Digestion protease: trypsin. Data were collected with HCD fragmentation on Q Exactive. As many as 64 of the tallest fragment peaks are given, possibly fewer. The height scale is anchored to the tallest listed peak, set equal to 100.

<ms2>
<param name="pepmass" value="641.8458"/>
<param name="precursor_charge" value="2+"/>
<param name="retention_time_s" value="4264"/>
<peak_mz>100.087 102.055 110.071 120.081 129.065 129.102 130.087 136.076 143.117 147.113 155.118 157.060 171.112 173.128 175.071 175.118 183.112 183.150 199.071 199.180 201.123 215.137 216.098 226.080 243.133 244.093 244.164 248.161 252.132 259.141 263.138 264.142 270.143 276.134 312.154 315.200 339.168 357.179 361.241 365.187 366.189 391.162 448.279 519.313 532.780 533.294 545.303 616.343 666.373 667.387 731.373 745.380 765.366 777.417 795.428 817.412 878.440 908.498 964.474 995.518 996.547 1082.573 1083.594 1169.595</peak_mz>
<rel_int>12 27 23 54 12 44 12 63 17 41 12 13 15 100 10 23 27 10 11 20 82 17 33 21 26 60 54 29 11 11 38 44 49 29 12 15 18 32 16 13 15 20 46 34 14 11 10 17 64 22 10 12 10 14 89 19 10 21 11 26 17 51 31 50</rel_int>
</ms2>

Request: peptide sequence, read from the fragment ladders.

Precursor (2+) at m/z 641.8458: neutral mass 1281.677 Da.

y series (read from the C-terminus; start 19.018, water plus a proton):
y1 147.113: +128.095 = K
y2 248.161: +101.048 = T
y3 361.241: +113.080 = L/I
y4 448.279: +87.038 = S
y5 519.313: +71.034 = A
y6 666.373: +147.060 = F
y7 795.428: +129.055 = E
y8 908.498: +113.070 = L/I
y10 1082.573: +174.075 = perhaps S + S
y11 1169.595: +87.022 = S
What remains between the final y ion and the whole peptide (MH+)? 113.09 = L/I

From these steps alone: LS(174.075 Da)LEFASLTK. Any L could be I.

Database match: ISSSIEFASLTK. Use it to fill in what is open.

SS accounts for the 174.075 gap (calc. 174.064).
Peptide mass: 1281.682 Da (calculated).

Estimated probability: 99%
Fragment ions:
mz,ion
102.06,immonium E
120.08,immonium F
129.10,y1-H2O+
130.09,y1-NH3+
147.11,y1+
157.06,internal SS-H2O
173.13,a2+
175.07,internal SS
183.11,b2-H2O+
201.12,b2+
215.14,internal LT
243.13,internal IE
248.16,y2+
270.14,b3-H2O+
357.18,b4-H2O+
361.24,y3+
448.28,y4+
519.31,y5+
532.78,y10-H2O++
666.37,y6+
777.42,y7-H2O+
795.43,y7+
817.41,b8-H2O+
908.50,y8+
1082.57,y10+
1169.60,y11+